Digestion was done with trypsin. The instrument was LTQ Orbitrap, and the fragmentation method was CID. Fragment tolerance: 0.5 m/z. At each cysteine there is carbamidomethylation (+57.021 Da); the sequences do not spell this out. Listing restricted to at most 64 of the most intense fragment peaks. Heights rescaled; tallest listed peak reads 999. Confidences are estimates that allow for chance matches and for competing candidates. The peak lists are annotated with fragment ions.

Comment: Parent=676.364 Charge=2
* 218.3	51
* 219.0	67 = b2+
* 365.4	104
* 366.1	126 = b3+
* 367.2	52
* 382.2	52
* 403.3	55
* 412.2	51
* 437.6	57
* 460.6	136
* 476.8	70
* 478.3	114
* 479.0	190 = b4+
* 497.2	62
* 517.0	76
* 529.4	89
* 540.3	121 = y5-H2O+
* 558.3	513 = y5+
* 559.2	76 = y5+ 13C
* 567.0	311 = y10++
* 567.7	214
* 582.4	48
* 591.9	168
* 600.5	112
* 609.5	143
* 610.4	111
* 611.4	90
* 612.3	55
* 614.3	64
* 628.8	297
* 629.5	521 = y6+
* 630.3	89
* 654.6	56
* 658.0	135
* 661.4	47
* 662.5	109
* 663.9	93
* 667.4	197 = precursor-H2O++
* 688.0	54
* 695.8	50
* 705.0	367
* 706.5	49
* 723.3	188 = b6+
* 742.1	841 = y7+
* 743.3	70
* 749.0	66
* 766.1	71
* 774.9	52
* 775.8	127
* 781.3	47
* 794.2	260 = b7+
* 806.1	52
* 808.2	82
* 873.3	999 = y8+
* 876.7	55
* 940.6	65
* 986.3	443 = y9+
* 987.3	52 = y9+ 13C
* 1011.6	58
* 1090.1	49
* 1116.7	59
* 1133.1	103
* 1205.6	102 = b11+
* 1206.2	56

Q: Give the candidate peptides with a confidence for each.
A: {"SMFLMLAPKADK": "99%"}